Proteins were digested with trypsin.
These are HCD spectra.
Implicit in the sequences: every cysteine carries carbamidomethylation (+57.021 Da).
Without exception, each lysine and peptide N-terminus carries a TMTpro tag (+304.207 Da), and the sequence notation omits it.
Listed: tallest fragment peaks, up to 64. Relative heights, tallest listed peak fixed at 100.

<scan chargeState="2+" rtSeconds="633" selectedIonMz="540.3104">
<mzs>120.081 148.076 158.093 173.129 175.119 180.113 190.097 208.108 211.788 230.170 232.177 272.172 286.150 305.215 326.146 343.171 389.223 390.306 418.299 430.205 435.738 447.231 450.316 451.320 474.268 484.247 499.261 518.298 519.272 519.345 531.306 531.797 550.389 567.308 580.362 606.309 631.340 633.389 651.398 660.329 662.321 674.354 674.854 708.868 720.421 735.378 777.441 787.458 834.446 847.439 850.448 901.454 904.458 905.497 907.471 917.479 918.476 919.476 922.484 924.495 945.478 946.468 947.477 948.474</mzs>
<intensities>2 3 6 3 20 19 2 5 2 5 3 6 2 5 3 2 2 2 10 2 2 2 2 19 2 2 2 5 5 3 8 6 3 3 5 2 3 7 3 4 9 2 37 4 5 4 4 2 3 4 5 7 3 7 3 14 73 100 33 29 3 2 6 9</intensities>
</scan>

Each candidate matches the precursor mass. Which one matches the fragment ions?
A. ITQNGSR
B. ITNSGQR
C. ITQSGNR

Option B.

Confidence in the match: 98%
Marked peaks:
| m/z | ion |
|---|---|
| 175.119 | y1 |
| 418.299 | b1 |
| 662.321 | y6 |
| 531.306 | prec-H2O 2+ |
| 633.389 | b3 |
| 905.497 | b6 |
| 158.093 | y1-NH3 |
| 531.797 | prec-NH3 2+ |
| 305.215 | intact tag |
| 720.421 | b4 |
| 777.441 | b5 |
| 519.345 | b2 |
| 430.205 | y4-NH3 |
| 390.306 | a1 |
| 447.231 | y4 |
| 343.171 | y3-NH3 |
| 286.150 | y2-NH3 |